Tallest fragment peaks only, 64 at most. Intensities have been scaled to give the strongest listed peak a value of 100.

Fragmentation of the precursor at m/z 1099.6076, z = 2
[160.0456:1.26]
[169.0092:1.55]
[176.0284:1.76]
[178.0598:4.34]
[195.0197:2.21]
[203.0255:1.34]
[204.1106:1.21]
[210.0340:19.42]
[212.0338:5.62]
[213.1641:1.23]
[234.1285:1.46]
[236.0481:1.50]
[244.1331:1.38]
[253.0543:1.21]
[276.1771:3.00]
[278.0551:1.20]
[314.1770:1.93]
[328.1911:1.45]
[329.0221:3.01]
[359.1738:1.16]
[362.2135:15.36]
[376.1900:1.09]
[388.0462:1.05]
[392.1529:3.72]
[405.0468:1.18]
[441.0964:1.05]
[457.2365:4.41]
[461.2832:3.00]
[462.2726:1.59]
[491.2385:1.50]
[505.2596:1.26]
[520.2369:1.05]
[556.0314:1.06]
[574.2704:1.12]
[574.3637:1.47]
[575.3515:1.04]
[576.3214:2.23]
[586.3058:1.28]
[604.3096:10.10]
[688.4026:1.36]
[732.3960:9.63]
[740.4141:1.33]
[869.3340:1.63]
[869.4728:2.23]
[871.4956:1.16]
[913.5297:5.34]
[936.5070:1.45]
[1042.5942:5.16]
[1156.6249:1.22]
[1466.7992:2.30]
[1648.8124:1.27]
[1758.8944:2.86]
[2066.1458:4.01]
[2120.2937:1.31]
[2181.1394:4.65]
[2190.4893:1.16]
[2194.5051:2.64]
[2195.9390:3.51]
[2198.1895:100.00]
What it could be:
1. VLDEFKPLVDEPQNLVKTN 99%
Molecular formula: C99H160N24O32
Monoisotopic mass: 2197.1630 Da
Precursor mass error: +17.1 ppm
Share of listed intensity explained: 66%
Source protein: Albumin (ALB, P49822)
Order taken from the database: V1-L2, P7-D10, P12-Q13, K17-T18
Annotated peaks: y3 +KTN 362.2135; y4 +V 461.2832; y5 +L 574.3637; y6 +N 688.4026; y8 +PQ 913.5297; y9 +E 1042.5942; y13 1466.7992; y15^2 +FK 871.4956; b2 +VL 213.1641; b3 +D 328.1911; b4 +E 457.2365; b5 +F 604.3096; b6 +K 732.3960; b10 1156.6249; b15^2 869.4728; b18 +VKT 2066.1458; b5-18 586.3058; a5 576.3214; precursor 2198.1895; internal DEF 392.1529

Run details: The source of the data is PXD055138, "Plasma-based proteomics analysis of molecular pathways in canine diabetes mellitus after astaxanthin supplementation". Derived from Canis lupus familiaris. Conditions of this sample: material: blood plasma (pooled within group); health: diabetes mellitus; time: day 0; method: nano-LC C18, positive mode, Q-TOF compact, label-free. The proteins were cleaved with trypsin.